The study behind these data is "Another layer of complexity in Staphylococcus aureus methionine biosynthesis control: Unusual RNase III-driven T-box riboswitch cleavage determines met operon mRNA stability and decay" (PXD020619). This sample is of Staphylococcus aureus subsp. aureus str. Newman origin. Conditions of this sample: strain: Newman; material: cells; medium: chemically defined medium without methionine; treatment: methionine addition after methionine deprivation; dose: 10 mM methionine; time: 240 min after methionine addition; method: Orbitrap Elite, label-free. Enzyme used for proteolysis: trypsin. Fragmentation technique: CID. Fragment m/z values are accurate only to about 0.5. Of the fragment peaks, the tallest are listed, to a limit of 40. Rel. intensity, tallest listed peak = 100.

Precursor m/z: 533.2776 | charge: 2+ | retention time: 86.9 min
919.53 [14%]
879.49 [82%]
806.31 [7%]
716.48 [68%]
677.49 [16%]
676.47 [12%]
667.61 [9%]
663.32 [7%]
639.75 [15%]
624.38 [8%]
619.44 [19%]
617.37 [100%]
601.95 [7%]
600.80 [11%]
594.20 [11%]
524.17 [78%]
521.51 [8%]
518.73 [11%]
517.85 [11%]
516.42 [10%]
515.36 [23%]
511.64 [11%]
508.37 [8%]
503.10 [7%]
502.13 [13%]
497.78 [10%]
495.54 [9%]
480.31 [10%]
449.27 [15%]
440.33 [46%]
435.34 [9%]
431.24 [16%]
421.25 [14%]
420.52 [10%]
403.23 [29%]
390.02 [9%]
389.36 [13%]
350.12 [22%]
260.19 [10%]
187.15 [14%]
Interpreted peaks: b2 at 187.15; y2 at 260.19; b3 at 350.12; a4 at 421.25; b4-H2O at 431.24; y7(2+) at 440.33; b4 at 449.27; y8(2+) at 497.78; precursor-H2O(2+) at 524.17; y5 at 617.37; y6 at 716.48; b7 at 806.31; y7 at 879.49; b8 at 919.53
Rank 1: ADYVDEILK (prob. 99%)
Monoisotopic mass: 1064.5390 Da | Precursor mass error: +1.6 ppm | Cleavages seen: 6 of 8 | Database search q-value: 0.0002 | From protein: Phage anti-repressor protein (NWMN_0995, A0A0H3KC58)